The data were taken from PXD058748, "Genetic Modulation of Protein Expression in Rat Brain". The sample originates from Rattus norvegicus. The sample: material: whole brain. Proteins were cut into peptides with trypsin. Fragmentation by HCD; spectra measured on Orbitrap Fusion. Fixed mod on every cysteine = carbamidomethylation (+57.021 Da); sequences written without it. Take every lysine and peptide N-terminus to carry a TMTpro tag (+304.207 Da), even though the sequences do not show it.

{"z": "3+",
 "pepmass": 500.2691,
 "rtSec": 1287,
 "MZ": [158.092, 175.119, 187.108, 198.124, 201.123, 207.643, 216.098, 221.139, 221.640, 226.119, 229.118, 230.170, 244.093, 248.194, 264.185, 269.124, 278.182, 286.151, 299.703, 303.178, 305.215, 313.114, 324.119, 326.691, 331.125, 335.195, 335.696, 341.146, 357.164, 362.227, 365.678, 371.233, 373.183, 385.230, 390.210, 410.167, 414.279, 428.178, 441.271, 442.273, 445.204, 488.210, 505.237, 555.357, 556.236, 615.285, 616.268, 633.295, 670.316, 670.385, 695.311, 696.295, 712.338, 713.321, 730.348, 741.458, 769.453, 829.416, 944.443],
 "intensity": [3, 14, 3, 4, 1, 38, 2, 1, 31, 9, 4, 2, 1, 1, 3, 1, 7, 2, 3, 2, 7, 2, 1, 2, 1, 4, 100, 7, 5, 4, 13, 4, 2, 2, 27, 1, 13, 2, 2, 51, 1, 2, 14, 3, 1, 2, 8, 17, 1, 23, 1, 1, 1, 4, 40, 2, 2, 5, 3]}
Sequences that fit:
* HLDVPQDSQR - 0.99
Modifications: only the fixed ones; Chemical formula: C57[13C]7H104N18[15N]2O21; Calculated mass: 1497.7860 Da; Share of listed intensity explained: 86%; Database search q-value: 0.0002; From protein: Sorbin and SH3 domain-containing protein 2 (Sorbs2, O35413); Protein positions: 436-445; Species: Rattus norvegicus; Residues the ladder does not order: none
Matched peaks: 175.119 = y1 +R | 303.178 = y2 +Q | 390.210 = y3 +S | 505.237 = y4 +D | 633.295 = y5 +Q | 730.348 = y6 +P | 365.678 = y6++ | 829.416 = y7 +V | 944.443 = y8 +D | 442.273 = b1 +H | 221.640 = b1++ | 555.357 = b2 +L | 278.182 = b2++ | 670.385 = b3 +D | 335.696 = b3++ | 769.453 = b4 +V | 385.230 = b4++ | 158.092 = y1-NH3 | 286.151 = y2-NH3 | 373.183 = y3-NH3 | 488.210 = y4-NH3 | 615.285 = y5-H2O | 616.268 = y5-NH3 | 712.338 = y6-H2O | 713.321 = y6-NH3 | 357.164 = y6-NH3++ | 326.691 = b3-H2O++ | 414.279 = a1 | 741.458 = a4 | 198.124 = internal PQ-CO | 201.123 = internal LD-CO | 216.098 = internal SQ | 226.119 = internal PQ | 229.118 = internal LD | 244.093 = internal QD | 313.114 = internal QDS-H2O | 331.125 = internal QDS | 341.146 = internal PQD | 428.178 = internal PQDS | 556.236 = internal PQDSQ | 305.215 = intact tag